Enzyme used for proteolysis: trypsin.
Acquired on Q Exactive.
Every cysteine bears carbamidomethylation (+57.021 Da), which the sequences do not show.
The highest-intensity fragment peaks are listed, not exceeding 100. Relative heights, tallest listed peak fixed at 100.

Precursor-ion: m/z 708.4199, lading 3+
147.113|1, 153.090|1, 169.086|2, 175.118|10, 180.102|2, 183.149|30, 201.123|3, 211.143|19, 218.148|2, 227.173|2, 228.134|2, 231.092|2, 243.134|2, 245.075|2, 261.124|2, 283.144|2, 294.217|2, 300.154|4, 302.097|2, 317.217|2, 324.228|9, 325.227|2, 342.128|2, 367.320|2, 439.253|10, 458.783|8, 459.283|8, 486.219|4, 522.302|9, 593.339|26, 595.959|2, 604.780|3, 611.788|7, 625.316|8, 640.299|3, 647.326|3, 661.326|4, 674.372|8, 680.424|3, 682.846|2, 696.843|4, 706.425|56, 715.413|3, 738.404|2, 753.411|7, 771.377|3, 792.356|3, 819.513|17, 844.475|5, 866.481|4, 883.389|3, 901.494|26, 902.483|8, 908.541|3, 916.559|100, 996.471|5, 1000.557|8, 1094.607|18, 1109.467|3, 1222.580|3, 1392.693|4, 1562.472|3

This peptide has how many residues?
19 residues.

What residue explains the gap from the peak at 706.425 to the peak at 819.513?
The residue matching the gap of 113.088 is leucine or isoleucine (L/I), residue mass 113.084.

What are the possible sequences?
IDLKPILDEGIPILASFLR 99%

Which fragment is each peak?
175.118 -> y1 | 183.149 -> int. PI-CO | 201.123 -> a2 | 211.143 -> int. PI | 227.173 -> int. IL | 245.075 -> int. DE | 300.154 -> int. EGI | 302.097 -> int. DEG | 324.228 -> int. PIL | 439.253 -> int. PILD | 458.783 -> y8++ | 459.283 -> y8++ iso1 | 522.302 -> y4 | 593.339 -> y5 | 625.316 -> int. PILDEG | 706.425 -> y6 | 819.513 -> y7 | 908.541 -> b8 | 916.559 -> y8 | 1094.607 -> b10

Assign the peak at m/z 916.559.
m/z 916.559 corresponds to y8, i.e. the last 8 residues (PILASFLR), charge 1+.

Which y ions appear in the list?
y1, y4, y5, y6, y7 and y8.

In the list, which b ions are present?
b8 and b10.

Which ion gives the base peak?
The peak at m/z 916.559 belongs to y8, i.e. the last 8 residues (PILASFLR), charge 1+.